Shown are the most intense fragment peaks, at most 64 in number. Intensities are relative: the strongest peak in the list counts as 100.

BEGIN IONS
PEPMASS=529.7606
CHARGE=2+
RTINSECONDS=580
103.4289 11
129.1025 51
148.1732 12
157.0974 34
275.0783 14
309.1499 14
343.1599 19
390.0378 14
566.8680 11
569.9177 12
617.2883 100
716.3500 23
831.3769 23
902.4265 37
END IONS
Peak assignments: y5 = 617.2883, y5^2+ = 309.1499, y6 = 716.3500, y7 = 831.3769, y8 = 902.4265, b2 = 157.0974, b4 = 343.1599, a2 = 129.1025
Top hit: GVADVPTEDR, probability 0.90
Molecular formula: C43H71N13O18
Monoisotopic mass: 1057.5040 Da
Bonds covered: 4 of 9
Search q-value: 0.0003
Protein match: 4-hydroxybutyryl-CoA dehydratase (CPZ25_012290, A0A4P9CB82)
Position in protein: 417-426
Taxon: Eubacterium maltosivorans
Neutral mass: 1057.507 Da
Order not shown by the fragments: G1-V2, P6-R10

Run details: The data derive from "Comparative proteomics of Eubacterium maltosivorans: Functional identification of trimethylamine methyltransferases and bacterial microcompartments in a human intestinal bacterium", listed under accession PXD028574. The sample originates from Eubacterium maltosivorans. Recorded for this sample: material: cells; medium: basal medium with 2.5 g/L peptone and 2.5 g/L yeast extract; treatment: carnitine; dose: 20 mM; time: late exponential phase. Enzyme: trypsin. The instrument in this experiment was Orbitrap Exploris 480; ions were fragmented by HCD.